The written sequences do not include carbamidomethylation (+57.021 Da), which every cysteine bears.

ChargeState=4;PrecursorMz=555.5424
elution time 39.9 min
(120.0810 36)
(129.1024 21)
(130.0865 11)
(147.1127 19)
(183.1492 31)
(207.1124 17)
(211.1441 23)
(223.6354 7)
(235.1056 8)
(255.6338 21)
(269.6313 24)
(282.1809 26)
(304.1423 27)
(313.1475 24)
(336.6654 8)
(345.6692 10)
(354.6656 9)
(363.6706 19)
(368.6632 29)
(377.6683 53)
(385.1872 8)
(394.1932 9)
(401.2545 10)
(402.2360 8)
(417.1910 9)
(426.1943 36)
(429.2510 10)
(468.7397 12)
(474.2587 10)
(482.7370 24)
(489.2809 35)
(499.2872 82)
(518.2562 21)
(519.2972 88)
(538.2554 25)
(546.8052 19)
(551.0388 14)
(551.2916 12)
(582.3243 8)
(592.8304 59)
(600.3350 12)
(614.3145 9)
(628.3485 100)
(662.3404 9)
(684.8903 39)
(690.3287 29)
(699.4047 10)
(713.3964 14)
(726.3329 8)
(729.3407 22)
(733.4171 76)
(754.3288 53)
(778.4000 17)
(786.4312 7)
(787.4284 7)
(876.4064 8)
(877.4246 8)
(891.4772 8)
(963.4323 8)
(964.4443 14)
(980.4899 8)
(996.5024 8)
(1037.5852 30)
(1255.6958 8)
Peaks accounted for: 147.1127 y1, 713.3964 y8, 1037.5852 y11, 519.2972 y11++, 592.8304 y12++, 1255.6958 y13, 628.3485 y13++, 684.8903 y14++, 733.4171 y15++, 489.2809 y15+++, 304.1423 b2, 538.2554 b4, 269.6313 b4++, 313.1475 b5++, 754.3288 b6, 377.6683 b6++, 426.1943 b7++, 482.7370 b8++, 518.2562 b9++, 980.4899 b19++, 129.1024 y1-H2O, 130.0865 y1-NH3, 474.2587 b4-CH4SO, 690.3287 b6-CH4SO, 368.6632 b6-H2O++, 417.1910 b7-H2O++, 726.3329 a6, 551.0388 p-H2O++++, 551.2916 p-NH3++++, 183.1492 int(PL-CO), 211.1441 int(PL), 282.1809 int(PLA), 429.2510 int(PLAF), 120.0810 imm F
Top candidate: M(ox)RPHSEPLAFPARPGGAGNIK (very strong, 99%)
Molecular formula: C97H155N31O27S
Error: -1.1 ppm
Cleavages seen: 11 of 20
Protein: Heat shock protein beta-7 (HSPB7, Q9UBY9)
Location: 56-76
Protein's organism: Homo sapiens
Neutral mass: 2218.140 Da
Residues whose order the peaks leave open: M1-R2, P3-H4, P11-R13, P14-N19

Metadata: The material is from Homo sapiens. Fragment ions were generated by HCD.